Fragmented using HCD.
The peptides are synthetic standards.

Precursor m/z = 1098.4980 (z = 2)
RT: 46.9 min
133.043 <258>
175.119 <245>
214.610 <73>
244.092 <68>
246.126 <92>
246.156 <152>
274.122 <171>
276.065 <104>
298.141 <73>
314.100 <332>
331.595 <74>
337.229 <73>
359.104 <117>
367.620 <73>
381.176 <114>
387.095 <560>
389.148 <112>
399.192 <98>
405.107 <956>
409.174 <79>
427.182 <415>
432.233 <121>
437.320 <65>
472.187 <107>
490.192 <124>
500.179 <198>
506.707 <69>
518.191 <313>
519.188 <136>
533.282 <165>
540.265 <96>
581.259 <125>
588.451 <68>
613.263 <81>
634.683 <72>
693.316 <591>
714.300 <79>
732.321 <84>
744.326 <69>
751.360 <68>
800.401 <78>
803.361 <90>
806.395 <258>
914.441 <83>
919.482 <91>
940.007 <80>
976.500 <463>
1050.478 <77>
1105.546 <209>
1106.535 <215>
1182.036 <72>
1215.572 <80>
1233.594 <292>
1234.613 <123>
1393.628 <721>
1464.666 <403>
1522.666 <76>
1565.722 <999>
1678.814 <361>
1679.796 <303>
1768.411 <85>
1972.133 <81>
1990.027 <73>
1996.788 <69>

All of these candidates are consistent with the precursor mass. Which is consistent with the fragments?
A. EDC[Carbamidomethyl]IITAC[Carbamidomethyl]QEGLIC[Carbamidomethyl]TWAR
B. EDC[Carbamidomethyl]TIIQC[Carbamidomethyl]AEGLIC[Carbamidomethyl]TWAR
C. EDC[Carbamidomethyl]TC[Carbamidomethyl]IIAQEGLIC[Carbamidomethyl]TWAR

It's A: EDC[Carbamidomethyl]IITAC[Carbamidomethyl]QEGLIC[Carbamidomethyl]TWAR.

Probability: 99%
Peak identities: y13 (1565.722), b3 (405.107), y11 (1393.628), y5 (693.316), b3-H2O (387.095), y8 (976.500), y12 (1464.666), y14 (1678.814), b4 (518.191), y10 (1233.594), imm. C(cam) (133.043), y6 (806.395), y1 (175.119), y9 (1105.546), b4-H2O (500.179), int(C[Carbamidomethyl]I) (274.122), y4 (533.282), y2 (246.156), y3 (432.233), int(DC[Carbamidomethyl]I) (389.148), int(DC[Carbamidomethyl]) (276.065), int(C[Carbamidomethyl]I-CO) (246.126), y7 (919.482), b7 (803.361), b6 (732.321), b5-H2O (613.263)